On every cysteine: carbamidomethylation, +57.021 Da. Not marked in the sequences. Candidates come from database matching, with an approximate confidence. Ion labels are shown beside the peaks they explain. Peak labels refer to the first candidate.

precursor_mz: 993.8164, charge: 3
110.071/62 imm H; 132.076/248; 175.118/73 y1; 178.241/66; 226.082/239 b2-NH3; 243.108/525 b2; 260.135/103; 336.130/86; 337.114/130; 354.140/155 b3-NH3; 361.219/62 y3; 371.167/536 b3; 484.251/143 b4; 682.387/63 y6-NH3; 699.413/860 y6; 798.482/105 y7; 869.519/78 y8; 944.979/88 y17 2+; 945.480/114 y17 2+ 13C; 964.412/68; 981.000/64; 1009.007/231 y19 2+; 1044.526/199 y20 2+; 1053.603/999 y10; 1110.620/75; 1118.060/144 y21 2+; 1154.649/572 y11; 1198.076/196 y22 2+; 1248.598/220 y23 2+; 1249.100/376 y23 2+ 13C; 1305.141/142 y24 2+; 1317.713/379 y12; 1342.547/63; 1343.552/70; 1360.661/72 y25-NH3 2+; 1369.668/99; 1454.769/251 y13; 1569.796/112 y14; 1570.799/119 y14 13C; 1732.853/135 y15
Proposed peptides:
#1 NQQLTCFAGAGVYDHYTPSAVPQIVSR [confident]
PTMs: only the fixed ones
Chemical formula: C131H199N37O41S
Theoretical neutral mass: 2978.4345 Da
Precursor error: -2.4 ppm
Intensity explained: 87%
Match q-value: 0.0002
Measured neutral mass: 2978.427 Da

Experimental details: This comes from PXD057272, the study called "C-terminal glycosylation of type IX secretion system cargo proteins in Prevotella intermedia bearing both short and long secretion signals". Species sampled: Prevotella intermedia ATCC 25611 = DSM 20706. Conditions of this sample: strain: ATCC 25611; medium: brain-heart infusion and tryptic soy broth with hemin, vitamin K and cysteine; time: 24 h growth. Proteins were cut into peptides with trypsin. Mass spectrometer Orbitrap Fusion Lumos, fragmentation HCD.